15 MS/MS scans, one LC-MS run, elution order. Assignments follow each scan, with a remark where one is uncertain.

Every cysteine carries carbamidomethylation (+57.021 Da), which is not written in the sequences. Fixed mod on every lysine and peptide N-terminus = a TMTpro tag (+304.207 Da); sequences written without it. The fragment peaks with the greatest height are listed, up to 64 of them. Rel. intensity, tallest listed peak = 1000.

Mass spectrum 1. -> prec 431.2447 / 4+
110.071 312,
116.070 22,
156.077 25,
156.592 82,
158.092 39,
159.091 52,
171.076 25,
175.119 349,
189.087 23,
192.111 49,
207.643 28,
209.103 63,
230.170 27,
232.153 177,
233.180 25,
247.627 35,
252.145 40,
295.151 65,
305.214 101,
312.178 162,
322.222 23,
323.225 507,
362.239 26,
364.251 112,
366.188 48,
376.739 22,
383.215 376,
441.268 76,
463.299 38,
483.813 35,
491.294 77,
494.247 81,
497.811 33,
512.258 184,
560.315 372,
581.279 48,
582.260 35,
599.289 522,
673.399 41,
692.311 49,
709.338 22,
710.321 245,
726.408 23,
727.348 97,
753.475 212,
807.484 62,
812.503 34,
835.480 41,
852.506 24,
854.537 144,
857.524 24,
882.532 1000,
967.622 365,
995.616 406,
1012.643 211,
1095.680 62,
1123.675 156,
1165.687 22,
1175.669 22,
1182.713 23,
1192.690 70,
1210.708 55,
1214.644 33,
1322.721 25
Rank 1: unknown
Precursor neutral mass: 1720.950 Da

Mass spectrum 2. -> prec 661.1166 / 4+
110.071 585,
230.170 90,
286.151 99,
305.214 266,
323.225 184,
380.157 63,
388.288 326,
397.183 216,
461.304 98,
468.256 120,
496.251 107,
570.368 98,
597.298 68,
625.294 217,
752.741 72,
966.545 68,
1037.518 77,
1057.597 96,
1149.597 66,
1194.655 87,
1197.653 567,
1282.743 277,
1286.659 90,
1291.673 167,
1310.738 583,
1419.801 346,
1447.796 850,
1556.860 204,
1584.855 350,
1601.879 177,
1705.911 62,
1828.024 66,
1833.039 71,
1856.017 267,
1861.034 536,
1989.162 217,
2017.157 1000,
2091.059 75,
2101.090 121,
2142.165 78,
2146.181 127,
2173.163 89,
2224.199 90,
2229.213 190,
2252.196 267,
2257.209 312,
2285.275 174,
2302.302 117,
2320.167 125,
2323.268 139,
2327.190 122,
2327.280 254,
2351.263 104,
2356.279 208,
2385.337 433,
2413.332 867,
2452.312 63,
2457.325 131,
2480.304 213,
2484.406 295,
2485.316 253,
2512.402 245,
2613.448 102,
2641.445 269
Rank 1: unidentified
Precursor neutral mass: 2640.437 Da

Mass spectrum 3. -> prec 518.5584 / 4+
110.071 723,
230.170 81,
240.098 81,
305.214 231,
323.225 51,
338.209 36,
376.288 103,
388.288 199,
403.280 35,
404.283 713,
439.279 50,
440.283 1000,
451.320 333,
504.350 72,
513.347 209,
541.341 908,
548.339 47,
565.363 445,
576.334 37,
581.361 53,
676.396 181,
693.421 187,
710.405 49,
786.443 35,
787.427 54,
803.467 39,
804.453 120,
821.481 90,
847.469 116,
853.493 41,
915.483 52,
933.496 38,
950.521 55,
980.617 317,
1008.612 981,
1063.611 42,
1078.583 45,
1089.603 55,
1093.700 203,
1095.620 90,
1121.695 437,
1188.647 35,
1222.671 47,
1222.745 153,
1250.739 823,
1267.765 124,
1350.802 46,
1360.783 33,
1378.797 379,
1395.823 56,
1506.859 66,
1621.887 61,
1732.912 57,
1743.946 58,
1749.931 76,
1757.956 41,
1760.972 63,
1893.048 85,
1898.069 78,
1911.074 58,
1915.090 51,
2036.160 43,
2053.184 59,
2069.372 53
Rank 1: unidentified
Precursor neutral mass: 2070.204 Da

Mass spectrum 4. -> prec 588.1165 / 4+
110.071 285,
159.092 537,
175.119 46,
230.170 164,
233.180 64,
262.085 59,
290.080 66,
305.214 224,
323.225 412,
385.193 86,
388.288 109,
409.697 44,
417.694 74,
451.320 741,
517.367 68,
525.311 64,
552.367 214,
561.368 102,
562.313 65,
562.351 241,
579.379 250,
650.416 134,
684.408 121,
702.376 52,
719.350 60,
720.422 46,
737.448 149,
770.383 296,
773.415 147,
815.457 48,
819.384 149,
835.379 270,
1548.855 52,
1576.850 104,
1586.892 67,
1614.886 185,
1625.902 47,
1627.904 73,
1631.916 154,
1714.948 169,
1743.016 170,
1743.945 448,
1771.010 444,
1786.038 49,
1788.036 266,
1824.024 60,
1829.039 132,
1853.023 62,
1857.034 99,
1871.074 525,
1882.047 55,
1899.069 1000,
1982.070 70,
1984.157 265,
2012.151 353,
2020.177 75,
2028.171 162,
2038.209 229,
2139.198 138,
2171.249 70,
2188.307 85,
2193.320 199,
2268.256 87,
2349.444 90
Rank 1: KKNEMQNLK
Confidence: doubtful
Alternatives: none
Precursor neutral mass: 2348.437 Da
Peak annotations:
305.214 whole tag
451.320 y1
1786.038 b7
2349.444 prec

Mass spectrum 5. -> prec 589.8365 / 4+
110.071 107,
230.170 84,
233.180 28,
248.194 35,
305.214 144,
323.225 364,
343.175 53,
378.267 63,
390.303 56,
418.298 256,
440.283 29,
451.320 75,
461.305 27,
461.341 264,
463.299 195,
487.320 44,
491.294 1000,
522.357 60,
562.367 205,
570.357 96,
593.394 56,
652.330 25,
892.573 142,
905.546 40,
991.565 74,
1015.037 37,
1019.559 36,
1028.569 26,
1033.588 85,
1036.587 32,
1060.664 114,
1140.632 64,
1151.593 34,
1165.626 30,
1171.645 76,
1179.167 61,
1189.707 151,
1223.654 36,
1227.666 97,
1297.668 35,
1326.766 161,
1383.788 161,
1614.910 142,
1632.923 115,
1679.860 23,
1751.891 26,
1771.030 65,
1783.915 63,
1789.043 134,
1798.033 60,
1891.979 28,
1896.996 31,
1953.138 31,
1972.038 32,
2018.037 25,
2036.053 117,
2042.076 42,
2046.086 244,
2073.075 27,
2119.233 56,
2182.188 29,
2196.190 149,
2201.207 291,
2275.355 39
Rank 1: none found
Precursor neutral mass: 2355.317 Da

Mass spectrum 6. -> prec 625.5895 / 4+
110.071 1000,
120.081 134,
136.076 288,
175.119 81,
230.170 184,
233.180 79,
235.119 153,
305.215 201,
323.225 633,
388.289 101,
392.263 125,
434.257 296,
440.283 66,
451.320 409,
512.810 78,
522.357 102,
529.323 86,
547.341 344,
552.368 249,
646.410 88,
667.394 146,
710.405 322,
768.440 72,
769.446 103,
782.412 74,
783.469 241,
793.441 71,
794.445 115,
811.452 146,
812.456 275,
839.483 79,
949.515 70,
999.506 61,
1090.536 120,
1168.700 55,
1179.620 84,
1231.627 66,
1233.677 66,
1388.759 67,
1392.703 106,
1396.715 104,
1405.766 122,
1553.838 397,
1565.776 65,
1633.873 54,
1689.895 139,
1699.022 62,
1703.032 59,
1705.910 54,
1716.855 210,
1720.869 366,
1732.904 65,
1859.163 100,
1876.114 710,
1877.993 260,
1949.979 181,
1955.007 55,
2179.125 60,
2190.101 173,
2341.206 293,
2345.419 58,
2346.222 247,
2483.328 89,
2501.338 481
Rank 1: unassigned
Precursor neutral mass: 2498.329 Da

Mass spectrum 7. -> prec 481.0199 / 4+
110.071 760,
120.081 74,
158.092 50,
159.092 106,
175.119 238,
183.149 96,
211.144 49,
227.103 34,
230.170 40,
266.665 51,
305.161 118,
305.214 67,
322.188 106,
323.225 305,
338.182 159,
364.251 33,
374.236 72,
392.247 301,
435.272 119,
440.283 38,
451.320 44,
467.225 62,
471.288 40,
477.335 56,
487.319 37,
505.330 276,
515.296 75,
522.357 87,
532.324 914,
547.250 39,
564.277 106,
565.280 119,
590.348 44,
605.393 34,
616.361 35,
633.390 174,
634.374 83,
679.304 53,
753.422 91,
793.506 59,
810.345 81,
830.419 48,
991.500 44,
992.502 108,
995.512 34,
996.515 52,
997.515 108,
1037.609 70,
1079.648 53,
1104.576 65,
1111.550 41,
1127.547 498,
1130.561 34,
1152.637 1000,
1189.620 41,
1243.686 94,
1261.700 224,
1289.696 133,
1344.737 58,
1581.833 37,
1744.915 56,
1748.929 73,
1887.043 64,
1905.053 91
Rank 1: no confident match
Precursor neutral mass: 1920.050 Da

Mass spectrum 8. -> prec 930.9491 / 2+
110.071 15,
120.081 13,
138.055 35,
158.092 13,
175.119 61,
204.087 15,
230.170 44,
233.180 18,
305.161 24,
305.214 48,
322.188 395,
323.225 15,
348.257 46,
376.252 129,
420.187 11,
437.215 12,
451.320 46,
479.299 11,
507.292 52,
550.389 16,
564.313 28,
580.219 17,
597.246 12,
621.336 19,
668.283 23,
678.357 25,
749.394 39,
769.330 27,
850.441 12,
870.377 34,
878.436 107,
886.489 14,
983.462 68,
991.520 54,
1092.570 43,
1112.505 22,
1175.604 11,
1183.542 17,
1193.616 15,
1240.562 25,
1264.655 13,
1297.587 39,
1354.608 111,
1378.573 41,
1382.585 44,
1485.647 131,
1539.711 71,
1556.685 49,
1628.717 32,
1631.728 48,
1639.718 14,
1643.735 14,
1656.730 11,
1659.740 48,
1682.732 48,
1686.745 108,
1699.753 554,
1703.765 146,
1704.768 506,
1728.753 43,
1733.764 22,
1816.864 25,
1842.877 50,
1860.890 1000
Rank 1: no peptide assigned
Precursor neutral mass: 1859.884 Da

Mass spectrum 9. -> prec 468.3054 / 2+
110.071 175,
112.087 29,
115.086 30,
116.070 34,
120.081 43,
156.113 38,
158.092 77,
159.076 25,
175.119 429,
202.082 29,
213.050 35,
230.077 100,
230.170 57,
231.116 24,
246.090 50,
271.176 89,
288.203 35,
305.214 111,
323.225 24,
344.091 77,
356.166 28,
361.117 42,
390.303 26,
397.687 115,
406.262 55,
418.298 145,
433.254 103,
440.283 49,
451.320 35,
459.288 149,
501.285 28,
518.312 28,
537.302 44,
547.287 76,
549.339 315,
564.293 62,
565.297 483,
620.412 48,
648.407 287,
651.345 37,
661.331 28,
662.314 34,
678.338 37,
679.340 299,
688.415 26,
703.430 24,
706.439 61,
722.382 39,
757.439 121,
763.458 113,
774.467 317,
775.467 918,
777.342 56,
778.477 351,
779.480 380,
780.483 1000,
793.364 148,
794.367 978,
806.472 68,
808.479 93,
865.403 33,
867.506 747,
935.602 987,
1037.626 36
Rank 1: none found
Precursor neutral mass: 934.596 Da

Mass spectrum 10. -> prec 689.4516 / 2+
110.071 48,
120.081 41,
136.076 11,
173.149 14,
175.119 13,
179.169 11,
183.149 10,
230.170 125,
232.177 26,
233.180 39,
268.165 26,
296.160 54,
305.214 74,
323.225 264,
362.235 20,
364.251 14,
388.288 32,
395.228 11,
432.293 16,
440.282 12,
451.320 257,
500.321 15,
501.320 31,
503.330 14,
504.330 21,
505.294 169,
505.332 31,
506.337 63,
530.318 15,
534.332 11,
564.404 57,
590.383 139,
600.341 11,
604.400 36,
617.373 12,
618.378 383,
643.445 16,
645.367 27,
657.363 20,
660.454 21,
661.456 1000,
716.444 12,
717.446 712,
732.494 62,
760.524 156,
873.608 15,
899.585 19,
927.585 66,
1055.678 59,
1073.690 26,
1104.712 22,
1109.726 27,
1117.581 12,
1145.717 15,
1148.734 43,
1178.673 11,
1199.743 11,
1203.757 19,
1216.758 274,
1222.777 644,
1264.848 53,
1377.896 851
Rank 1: no peptide assigned
Precursor neutral mass: 1376.889 Da

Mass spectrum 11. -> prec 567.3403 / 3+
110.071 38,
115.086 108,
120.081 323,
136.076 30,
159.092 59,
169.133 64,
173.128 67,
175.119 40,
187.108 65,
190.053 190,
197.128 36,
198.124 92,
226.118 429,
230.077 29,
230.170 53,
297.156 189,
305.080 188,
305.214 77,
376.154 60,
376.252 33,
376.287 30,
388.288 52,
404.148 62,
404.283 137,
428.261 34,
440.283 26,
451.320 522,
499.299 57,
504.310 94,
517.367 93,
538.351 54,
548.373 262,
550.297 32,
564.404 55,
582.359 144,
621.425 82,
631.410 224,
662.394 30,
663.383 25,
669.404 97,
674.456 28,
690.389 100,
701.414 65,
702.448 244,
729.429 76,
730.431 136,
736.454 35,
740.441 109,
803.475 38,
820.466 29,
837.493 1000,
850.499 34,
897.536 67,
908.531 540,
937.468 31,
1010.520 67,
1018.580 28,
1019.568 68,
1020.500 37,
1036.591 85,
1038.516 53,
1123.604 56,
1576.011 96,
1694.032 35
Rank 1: VINAFNDGLK with an M+1 precursor
Confidence: fairly confident
Alternatives: none
Chemical formula: C65[13C]14H129N15[15N]4O21; Bonds covered: 9 of 9; Precursor neutral mass: 1698.999 Da (M+1 peak)
Peak annotations:
120.081 imm F
305.214 whole tag
376.287 a1
404.283 b1
451.320 y1
517.367 b2
564.404 y2
621.425 y3
631.410 b3
674.456 a4
702.448 b4
736.454 y4
850.499 y5

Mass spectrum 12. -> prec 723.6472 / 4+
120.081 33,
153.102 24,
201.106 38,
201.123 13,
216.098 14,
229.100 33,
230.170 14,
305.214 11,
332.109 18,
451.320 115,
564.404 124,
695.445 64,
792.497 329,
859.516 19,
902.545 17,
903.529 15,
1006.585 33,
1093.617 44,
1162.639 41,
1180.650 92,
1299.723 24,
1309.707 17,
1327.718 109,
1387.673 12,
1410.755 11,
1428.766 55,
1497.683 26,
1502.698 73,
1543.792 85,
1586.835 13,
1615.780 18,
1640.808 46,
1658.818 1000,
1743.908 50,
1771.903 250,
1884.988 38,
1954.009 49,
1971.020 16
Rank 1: no confident match
Precursor neutral mass: 2890.560 Da

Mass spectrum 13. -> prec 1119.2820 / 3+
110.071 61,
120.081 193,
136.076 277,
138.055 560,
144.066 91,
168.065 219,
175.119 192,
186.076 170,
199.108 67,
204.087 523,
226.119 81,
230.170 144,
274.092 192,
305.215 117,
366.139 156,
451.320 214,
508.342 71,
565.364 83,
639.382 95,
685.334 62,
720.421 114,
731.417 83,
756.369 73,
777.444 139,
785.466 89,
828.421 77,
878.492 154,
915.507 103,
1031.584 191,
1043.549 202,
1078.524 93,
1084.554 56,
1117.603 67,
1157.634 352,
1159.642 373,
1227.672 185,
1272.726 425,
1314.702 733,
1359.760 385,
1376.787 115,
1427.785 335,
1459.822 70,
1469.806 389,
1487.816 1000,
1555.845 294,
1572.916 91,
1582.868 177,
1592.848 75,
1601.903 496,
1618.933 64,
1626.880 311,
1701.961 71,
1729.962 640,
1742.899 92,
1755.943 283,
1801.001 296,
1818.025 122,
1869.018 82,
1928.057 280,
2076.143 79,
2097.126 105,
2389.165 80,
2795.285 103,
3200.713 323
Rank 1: no confident match
Precursor neutral mass: 3354.824 Da

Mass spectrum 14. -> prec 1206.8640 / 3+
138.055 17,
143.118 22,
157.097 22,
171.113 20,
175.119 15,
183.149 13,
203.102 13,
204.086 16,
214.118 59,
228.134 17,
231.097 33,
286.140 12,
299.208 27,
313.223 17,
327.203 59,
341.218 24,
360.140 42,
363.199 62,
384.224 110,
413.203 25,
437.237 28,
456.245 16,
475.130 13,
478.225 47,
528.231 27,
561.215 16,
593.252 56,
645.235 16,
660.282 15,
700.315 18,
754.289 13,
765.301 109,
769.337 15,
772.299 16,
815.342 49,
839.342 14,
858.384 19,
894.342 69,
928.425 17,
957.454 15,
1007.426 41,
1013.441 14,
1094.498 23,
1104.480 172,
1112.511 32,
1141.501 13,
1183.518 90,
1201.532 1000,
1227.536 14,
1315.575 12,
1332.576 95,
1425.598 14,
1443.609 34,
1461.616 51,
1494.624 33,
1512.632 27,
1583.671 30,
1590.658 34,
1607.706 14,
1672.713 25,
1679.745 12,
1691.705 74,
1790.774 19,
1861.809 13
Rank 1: unidentified
Precursor neutral mass: 3617.570 Da

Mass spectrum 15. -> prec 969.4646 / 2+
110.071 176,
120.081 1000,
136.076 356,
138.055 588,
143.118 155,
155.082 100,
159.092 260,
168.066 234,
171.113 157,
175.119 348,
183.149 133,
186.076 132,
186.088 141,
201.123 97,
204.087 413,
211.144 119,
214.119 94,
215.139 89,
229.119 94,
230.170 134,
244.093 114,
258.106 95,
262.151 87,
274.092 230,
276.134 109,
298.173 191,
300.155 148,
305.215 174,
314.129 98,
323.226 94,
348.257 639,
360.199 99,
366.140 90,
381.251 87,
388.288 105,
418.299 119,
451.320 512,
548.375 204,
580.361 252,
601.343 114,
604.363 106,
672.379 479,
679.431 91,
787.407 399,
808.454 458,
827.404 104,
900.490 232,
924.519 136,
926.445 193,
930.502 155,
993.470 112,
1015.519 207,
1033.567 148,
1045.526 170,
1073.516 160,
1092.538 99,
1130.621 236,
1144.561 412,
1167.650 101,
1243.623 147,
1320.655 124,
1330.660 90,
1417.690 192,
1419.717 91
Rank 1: none found
Precursor neutral mass: 1936.915 Da

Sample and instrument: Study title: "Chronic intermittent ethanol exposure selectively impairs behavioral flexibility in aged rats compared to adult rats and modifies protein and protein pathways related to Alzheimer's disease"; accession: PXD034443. Sample: Rattus norvegicus. Recorded for this sample: material: hippocampus; time: young adult (8 weeks old at start); tmt mix: ethanol gavage and water gavage rats; fraction: 19. Proteolytic enzyme: trypsin. Tandem mass spectra were obtained on Q Exactive HF.